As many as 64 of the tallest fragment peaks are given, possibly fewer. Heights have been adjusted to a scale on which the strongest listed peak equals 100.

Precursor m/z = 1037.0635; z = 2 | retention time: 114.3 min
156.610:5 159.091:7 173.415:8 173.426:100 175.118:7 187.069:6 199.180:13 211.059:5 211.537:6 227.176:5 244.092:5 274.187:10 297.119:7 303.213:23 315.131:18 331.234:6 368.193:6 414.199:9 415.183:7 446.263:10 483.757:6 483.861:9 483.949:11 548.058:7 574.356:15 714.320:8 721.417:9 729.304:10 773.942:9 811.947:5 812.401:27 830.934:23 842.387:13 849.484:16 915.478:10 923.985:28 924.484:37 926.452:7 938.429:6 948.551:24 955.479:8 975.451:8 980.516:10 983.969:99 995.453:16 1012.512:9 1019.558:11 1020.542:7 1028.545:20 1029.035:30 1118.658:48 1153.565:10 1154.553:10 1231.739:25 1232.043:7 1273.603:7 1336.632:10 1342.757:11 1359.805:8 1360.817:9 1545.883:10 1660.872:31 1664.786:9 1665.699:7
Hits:
1. LIGEDGEQLGIVQFKDALK | 99%
Formula: C93H153N23O30; Error: -1.4 ppm; Matched intensity: 48%; Bonds covered: 14 of 18; Protein match: Translation initiation factor IF-3 (infC, A0ABV1DCA2); Position in protein: 13-31; Protein's organism: Enterocloster hominis; Precursor neutral mass: 2072.112 Da
Assignments: 199.180: a2; 227.176: b2; 297.119: internal-GEQ-H2O; 315.131: internal-GEQ; 331.234: y3; 415.183: internal-IGED; 446.263: y4; 574.356: y5; 714.320: b7; 721.417: y6; 830.934: y15²⁺; 842.387: b8; 849.484: y7; 915.478: y17-NH3²⁺; 923.985: y17²⁺; 924.484: y17²⁺ isotope; 938.429: b9-NH3; 948.551: y8; 955.479: b9; 980.516: y18²⁺; 995.453: b10-NH3; 1012.512: b10; 1028.545: precursor-NH3²⁺; 1118.658: y10; 1231.739: y11; 1342.757: y12-NH3; 1359.805: y12; 1360.817: y12 isotope; 1545.883: y14; 1660.872: y15

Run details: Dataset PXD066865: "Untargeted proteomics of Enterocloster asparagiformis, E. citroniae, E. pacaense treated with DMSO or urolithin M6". The sample: material: cell lysate; treatment: vehicle (DMSO); time: 4 h. The proteins underwent trypsin digestion. Instrument for these spectra: Orbitrap Fusion.